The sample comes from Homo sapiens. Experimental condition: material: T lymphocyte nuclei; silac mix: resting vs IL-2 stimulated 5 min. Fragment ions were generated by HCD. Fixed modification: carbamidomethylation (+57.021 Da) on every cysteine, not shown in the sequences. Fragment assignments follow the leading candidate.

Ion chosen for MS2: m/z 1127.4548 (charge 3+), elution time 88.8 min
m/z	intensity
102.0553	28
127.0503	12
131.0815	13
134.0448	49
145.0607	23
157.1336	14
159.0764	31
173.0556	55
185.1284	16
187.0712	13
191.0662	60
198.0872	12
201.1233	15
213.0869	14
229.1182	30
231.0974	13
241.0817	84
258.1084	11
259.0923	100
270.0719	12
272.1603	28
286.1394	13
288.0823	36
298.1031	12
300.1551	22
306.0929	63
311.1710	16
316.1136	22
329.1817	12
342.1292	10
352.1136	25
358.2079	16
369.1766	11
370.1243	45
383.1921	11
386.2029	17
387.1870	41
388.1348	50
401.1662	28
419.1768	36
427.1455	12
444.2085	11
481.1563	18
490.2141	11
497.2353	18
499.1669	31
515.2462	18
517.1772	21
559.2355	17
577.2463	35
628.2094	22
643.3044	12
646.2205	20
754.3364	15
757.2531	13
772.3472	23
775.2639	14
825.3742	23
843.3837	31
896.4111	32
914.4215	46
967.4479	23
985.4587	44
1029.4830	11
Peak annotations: 134.0448: y1, 191.0662: y2, 306.0929: y3, 419.1768: y4, 490.2141: y5, 577.2463: y6, 145.0607: b2, 386.2029: b5, 515.2462: b6, 643.3044: b7, 772.3472: b8, 843.3837: b9, 914.4215: b10, 985.4587: b11, 173.0556: y2-18, 288.0823: y3-18, 401.1662: y4-18, 559.2355: y6-18, 127.0503: b2-18, 198.0872: b3-18, 497.2353: b6-18, 754.3364: b8-18, 825.3742: b9-18, 896.4111: b10-18, 967.4479: b11-18, 358.2079: a5, 131.0815: int(SA-28), 157.1336: int(AL-28), 159.0764: int(SA), 185.1284: int(AL), 187.0712: int(EG), 201.1233: int(IS), 229.1182: int(LD), 231.0974: int(EE-28), 241.0817: int(EE-18), 258.1084: int(EQ), 259.0923: int(EE), 272.1603: int(ISA), 286.1394: int(LDG), 298.1031: int(EEG-18), 300.1551: int(GLE), 316.1136: int(EEG), 329.1817: int(GISA), 370.1243: int(EEE-18), 387.1870: int(EGIS), 388.1348: int(EEE), 517.1772: int(EEEE), 102.0553: Imm-E
Call: SGAGLEQEAAAGGDEEEEEEEEEEEGISALDGD
Estimated confidence: 0.90
Modified residues: none; Elemental formula: C133H202N34O69; Error: +2.5 ppm; Cleavages seen: 14 of 32; Protein: Heterogeneous nuclear ribonucleoprotein U (HNRNPU, Q00839); Protein positions: 70-102; Species: Homo sapiens; Order taken from the database: S1-G2, A3-L5, G12-I27